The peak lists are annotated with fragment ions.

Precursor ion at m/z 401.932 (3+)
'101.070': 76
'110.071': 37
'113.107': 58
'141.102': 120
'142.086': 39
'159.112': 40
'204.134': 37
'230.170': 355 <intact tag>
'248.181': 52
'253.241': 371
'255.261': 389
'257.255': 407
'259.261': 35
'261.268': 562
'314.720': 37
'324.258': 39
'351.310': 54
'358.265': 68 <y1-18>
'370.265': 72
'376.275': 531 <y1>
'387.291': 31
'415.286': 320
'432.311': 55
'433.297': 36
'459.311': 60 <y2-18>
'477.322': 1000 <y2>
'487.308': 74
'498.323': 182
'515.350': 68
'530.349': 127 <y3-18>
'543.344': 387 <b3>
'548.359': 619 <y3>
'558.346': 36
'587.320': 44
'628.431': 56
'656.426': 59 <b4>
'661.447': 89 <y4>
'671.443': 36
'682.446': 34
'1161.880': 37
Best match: [TMT6plex]-IAELATK[TMT6plex]
Assignment confidence: unlikely, 20%
Alternatives: K[TMT6plex]NLAATK[TMT6plex], unlikely, 10%; K[TMT6plex]NIAATK[TMT6plex], unlikely, 10%; anything else, possible, 60%
Neutral mass: 1202.774 Da

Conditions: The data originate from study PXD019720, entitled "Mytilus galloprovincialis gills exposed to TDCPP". The sample was obtained from Mytilus galloprovincialis. Sample conditions: run type: fraction series; material: gills; mixed conditions: control, solvent control (acetone) and TDCPP 10 µg/L at 7 and 28 days; extract: high pH reversed-phase peptide fraction; fraction: fraction 4. Proteins were subjected to digestion with trypsin. The mass spectrometer was LTQ Orbitrap Elite.